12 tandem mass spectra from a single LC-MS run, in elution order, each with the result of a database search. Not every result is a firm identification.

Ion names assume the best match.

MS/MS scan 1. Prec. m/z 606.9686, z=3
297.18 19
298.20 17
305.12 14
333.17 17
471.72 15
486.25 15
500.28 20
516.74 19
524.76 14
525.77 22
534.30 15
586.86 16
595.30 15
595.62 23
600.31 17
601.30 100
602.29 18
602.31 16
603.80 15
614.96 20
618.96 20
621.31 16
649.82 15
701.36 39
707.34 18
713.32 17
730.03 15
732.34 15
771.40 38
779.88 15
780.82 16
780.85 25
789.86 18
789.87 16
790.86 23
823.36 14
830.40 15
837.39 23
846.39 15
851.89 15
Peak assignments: no ion series assigned
Top candidate: unidentified
Measured neutral mass: 1817.884 Da

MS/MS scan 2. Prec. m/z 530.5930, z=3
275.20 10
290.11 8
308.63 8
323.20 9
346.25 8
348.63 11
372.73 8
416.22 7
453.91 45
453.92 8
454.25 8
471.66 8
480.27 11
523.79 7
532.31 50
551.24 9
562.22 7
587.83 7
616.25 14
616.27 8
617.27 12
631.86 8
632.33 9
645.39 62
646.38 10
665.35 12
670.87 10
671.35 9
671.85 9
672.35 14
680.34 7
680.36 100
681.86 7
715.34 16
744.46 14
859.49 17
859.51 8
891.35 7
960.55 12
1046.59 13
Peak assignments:
ion	m/z
y2+	275.20
y6++	323.20
y3+	346.25
y7++	372.73
y13+++	453.91
y5+	532.31
y6+	645.39
y13-H2O++	671.35
y13-NH3++	671.85
y13-NH3++ iso1	672.35
y13++	680.36
y7+	744.46
y8+	859.49
y9+	960.55
Top candidate: DDPSQSTN[+0.9840]VLGEAKK
Match confidence: tentative, 55%
Competing matches: DDPSQ[+0.9840]STNVLGEAKK (speculative, 35%)
The doubt is over which residue is modified.
Species: Staphylococcus aureus
Measured neutral mass: 1588.757 Da

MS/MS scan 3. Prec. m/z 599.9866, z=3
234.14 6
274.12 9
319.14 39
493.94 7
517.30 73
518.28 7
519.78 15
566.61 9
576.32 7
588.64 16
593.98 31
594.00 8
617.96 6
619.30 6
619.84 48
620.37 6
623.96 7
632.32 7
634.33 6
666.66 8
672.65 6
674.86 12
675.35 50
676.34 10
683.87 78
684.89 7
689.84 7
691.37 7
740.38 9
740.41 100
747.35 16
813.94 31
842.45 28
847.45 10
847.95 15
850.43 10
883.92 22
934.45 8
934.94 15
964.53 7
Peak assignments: no ion series assigned
Top candidate: not identified
Measured neutral mass: 1796.938 Da

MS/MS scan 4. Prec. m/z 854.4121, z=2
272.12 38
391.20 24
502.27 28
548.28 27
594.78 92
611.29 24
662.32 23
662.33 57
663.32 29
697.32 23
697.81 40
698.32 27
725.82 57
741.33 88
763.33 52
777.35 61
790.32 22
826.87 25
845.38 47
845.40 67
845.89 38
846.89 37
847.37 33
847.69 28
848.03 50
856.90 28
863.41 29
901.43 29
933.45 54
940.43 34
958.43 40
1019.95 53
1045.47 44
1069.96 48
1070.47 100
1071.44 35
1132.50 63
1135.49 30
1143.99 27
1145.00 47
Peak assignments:
ion	m/z
int. GVD	272.12
y6+	662.33
y13++	697.81
y14++	741.33
y7+	777.35
parent-H2O++	845.40
parent-NH3++	845.89
y9+	933.45
Top candidate: IISM[+15.9949]GWAGVDPSVM[+15.9949]GR
Match confidence: speculative, 25%
Competing matches: IISMGW[+15.9949]AGVDPSVM[+15.9949]GR (speculative, 10%)
The doubt is over which residue is modified.
Measured neutral mass: 1706.810 Da

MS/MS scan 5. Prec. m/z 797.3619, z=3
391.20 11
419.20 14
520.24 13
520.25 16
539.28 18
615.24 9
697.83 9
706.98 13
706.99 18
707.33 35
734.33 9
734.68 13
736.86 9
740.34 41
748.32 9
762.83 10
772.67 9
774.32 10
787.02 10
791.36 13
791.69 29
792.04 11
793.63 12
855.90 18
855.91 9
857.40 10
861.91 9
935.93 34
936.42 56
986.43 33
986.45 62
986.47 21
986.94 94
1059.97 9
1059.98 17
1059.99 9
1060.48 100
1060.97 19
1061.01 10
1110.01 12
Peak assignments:
ion	m/z
b4+	419.20
b5+	520.24
y4+	539.28
y17+++	706.99
y17+++ iso1	707.33
parent-H2O+++	791.36
parent-NH3+++	791.69
y14++	855.90
y15++	935.93
y15++ iso1	936.42
y16++	986.45
y16++ iso1	986.94
y17++	1059.98
Top candidate: GDVFTC[+57.0215]SVM[+15.9949]HEALHNHYTQK
Match confidence: speculative, 30%
Competing matches: none in contention
Measured neutral mass: 2389.064 Da

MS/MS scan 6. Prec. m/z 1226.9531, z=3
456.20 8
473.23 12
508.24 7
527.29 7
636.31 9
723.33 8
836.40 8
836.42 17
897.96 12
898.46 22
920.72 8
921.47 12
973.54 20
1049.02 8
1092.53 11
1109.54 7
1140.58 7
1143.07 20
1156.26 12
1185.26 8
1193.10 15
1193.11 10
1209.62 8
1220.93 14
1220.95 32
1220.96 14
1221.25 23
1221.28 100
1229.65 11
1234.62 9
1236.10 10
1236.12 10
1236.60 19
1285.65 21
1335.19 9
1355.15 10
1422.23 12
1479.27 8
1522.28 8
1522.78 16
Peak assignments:
ion	m/z
b5-NH3+	456.20
b5+	473.23
b6+	636.31
b7+	723.33
b8+	836.42
y17++	897.96
y17++ iso1	898.46
y9+	973.54
y20++	1049.02
y21++	1092.53
b11+	1109.54
y22++	1143.07
parent-H2O+++	1220.95
parent-NH3+++	1221.28
y24++	1236.12
y25++	1285.65
y26++	1335.19
y28++	1422.23
y30++	1522.28
y30++ iso1	1522.78
Top candidate: QSSGLYSLSSVVSVTSSSQPVTCNVAHPATNTKVDK
Match confidence: good, 90%
Competing matches: none in contention
Precursor mass error: +4.6 ppm
Measured neutral mass: 3677.837 Da

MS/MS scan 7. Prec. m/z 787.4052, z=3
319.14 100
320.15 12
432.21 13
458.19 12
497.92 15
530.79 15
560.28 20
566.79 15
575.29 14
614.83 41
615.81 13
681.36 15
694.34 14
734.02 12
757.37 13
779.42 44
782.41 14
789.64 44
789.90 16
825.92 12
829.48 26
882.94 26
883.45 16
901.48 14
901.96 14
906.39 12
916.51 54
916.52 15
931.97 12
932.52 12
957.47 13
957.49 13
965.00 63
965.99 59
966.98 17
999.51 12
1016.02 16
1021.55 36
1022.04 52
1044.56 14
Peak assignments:
ion	m/z
b3+	319.14
b5+	560.28
b10++	566.79
y12++	614.83
b14-H2O++	757.37
y8+	829.48
y9+	916.51
y18++	965.00
b9-H2O+	999.51
y19++	1021.55
y10+	1044.56
Top candidate: NGFIQSLK[+14.0157]DDPSQSANLLAEAK
Match confidence: speculative, 20%
Competing matches: NGFIQSLKD[+14.0157]DPSQSANLLAEAK (speculative, 10%); NGFIQSLKDD[+14.0157]PSQSANLLAEAK (speculative, 10%)
The doubt is over which residue is modified.
Measured neutral mass: 2359.194 Da

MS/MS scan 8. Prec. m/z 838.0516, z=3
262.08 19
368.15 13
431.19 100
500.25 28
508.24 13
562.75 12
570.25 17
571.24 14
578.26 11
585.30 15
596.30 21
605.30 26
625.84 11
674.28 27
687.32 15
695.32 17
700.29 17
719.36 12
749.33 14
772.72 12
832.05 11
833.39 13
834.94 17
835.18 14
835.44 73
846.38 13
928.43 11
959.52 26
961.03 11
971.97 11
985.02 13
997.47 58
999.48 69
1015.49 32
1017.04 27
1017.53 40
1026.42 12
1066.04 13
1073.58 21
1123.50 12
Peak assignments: no ion series assigned
Top candidate: unknown
Measured neutral mass: 2511.133 Da

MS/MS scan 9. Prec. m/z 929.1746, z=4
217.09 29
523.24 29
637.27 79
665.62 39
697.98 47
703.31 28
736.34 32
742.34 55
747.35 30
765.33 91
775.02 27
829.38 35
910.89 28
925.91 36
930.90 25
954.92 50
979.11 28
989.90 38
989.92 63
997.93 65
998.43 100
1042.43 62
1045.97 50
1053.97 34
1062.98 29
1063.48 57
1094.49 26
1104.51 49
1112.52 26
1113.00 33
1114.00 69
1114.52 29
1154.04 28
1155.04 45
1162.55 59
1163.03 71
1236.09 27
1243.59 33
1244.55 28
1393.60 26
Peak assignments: no ion series assigned
Top candidate: unassigned
Measured neutral mass: 3712.669 Da

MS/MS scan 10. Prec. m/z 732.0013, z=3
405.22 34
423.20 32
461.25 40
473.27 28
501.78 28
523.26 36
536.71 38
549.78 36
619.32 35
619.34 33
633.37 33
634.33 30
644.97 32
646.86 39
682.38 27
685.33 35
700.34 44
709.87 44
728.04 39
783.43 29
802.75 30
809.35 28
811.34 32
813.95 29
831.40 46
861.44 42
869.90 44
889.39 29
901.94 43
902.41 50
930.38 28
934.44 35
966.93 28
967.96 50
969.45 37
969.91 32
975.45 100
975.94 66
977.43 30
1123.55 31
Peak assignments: no ion series assigned
Top candidate: no reliable match
Measured neutral mass: 2192.982 Da

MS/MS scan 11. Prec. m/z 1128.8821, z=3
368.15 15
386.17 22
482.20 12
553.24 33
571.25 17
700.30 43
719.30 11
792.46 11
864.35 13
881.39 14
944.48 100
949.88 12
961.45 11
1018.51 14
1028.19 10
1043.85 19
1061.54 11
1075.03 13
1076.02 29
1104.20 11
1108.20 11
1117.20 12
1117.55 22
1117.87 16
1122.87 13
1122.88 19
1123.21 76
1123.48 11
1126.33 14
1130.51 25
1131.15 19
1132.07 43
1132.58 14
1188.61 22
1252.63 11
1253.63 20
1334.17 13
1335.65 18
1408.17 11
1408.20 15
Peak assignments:
ion	m/z
b3-H2O+	368.15
b3+	386.17
b4-H2O+	482.20
b5-H2O+	553.24
b5+	571.25
b6-H2O+	700.30
y7+	792.46
b7-NH3+	864.35
b7+	881.39
y16++	944.48
y18++	1075.03
parent-H2O+++	1122.87
parent-NH3+++	1123.21
b9+	1123.48
y21++	1252.63
y22++	1334.17
Top candidate: EQQNAFYEILNM[+15.9949]PNLNEEQRN[+0.9840]GFIQSLK
Match confidence: fair, 65%
Competing matches: EQQNAFYEILNM[+15.9949]PN[+0.9840]LNEEQRNGFIQSLK (speculative, 5%); EQQNAFYEILNM[+15.9949]PNLN[+0.9840]EEQRNGFIQSLK (speculative, 5%)
The doubt is over which residue is modified.
Measured neutral mass: 3383.624 Da

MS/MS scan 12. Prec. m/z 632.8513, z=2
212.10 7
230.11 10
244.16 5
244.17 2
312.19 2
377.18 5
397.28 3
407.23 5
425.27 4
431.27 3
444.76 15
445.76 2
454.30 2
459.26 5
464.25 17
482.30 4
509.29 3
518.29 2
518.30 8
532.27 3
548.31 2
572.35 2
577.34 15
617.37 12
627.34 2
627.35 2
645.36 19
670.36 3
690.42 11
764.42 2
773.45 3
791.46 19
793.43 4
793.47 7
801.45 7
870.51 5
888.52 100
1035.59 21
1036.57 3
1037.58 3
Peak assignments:
ion	m/z
b2-H2O+	212.10
b2+	230.11
y2+	244.17
b3+	377.18
y3+	407.23
int. PTLI	425.27
y8++	444.76
int. FPTL	459.26
y4+	464.25
int. PTLIG	482.30
y9-H2O++	509.29
y9++	518.30
y5+	577.34
int. PTLIGY	645.36
b6-H2O+	670.36
y6+	690.42
y7-H2O+	773.45
y7+	791.46
b7+	801.45
y8-H2O+	870.51
y8+	888.52
y9+	1035.59
Top candidate: [+43.0058]-SVFPTLIGYPK
Match confidence: good, 85%
Competing matches: none in contention
Precursor mass error: +1.4 ppm
Species: Candidatus Lokiarchaeum
Measured neutral mass: 1263.688 Da

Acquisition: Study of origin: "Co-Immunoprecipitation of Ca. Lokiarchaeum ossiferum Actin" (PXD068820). Source species: Candidatus Lokiarchaeum ossiferum. The sample: material: formaldehyde-crosslinked cell lysate; treatment: anti-Lokiactin antibody pull-down; extract: immunoprecipitation, on-bead digest. Protein digestion was performed with trypsin. These spectra were measured on timsTOF HT.